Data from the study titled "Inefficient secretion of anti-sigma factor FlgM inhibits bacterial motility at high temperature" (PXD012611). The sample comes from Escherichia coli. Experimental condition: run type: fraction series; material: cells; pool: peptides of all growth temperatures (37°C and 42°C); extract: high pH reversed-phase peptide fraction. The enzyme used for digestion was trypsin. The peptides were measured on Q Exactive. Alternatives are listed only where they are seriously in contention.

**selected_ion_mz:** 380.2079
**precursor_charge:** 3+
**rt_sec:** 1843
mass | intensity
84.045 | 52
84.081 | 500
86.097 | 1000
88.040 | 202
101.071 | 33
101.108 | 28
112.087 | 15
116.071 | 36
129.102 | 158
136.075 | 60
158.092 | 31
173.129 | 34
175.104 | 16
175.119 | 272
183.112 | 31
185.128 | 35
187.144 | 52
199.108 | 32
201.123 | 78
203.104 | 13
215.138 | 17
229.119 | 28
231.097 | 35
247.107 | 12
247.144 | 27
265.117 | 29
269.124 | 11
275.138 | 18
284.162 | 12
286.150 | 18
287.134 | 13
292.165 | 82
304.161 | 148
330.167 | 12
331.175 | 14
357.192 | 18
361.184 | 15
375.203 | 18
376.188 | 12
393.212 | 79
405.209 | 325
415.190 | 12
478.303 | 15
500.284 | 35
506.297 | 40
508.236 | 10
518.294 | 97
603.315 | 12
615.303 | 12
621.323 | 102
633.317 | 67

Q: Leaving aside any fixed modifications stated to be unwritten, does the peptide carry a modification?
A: No, none to report.

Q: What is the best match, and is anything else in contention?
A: KYTIDLTER, 99%

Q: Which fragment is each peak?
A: Imm-E-H2O = 84.045 | Imm-K-NH3 = 84.081 | Imm-L/I = 86.097 | Imm-D = 88.040 | a1 = 101.108 | Imm-R-NH3 = 112.087 | Imm-Y = 136.075 | y1-NH3 = 158.092 | y1 = 175.119 | int(TI-CO) = 187.144 | int(ID-CO) = 201.123 | int(TE-CO) = 203.104 | int(TI) = 215.138 | int(ID) = 229.119 | int(TE) = 231.097 | int(YT-H2O) = 247.107 | int(YT) = 265.117 | b2-NH3 = 275.138 | y2-H2O = 286.150 | y2-NH3 = 287.134 | b2 = 292.165 | y2 = 304.161 | int(TID) = 330.167 | b3-H2O = 375.203 | b3-NH3 = 376.188 | b3 = 393.212 | y3 = 405.209 | a4 = 478.303 | y4-H2O = 500.284 | b4 = 506.297 | y4 = 518.294 | b5-H2O = 603.315 | y5-H2O = 615.303 | b5 = 621.323 | y5 = 633.317

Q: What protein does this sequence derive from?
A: Chaperone protein ClpB (clpB, P63285), residues 163 to 171.

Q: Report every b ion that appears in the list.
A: b2, b3, b4 and b5.